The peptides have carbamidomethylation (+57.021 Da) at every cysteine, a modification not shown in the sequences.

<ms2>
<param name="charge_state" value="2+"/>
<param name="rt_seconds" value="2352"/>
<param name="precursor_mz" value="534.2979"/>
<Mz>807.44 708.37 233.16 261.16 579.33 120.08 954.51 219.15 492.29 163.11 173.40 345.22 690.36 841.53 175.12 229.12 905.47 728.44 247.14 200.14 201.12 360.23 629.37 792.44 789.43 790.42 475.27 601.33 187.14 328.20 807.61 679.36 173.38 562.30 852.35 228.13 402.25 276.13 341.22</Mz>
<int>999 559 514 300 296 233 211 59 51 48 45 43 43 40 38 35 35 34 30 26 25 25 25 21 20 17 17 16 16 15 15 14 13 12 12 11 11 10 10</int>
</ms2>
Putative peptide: LFVESFGLR - firm, 99%
Modifications: none
Formula: C51H78N12O13
Theoretical neutral mass: 1066.5811 Da
Precursor mass error: +0.1 ppm
Intensity explained: 89%
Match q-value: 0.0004
Source protein: DNA polymerase I (polA, A0A0D8FRM4)
Position in protein: 283-291
Measured neutral mass: 1066.581 Da
Order taken from the database: G7-L8
Interpreted peaks: 807.44: y_7 | 708.37: y_6 | 233.16: a_2 | 261.16: b_2 | 579.33: y_5 | 120.08: Imm-F | 954.51: y_8 | 219.15: internal-FV-CO | 492.29: y_4 | 345.22: y_3 | 690.36: y_6-H2O | 175.12: y_1 | 229.12: internal-VE | 247.14: internal-FV | 201.12: internal-VE-CO | 360.23: b_3 | 789.43: y_7-H2O | 475.27: y_4-NH3 | 328.20: y_3-NH3 | 562.30: y_5-NH3

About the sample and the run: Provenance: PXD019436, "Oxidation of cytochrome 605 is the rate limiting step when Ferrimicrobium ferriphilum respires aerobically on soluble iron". Sample: Ferrimicrobium acidiphilum DSM 19497. Protease: trypsin. The fragmentation method was HCD, and the measurements were made on Orbitrap Fusion.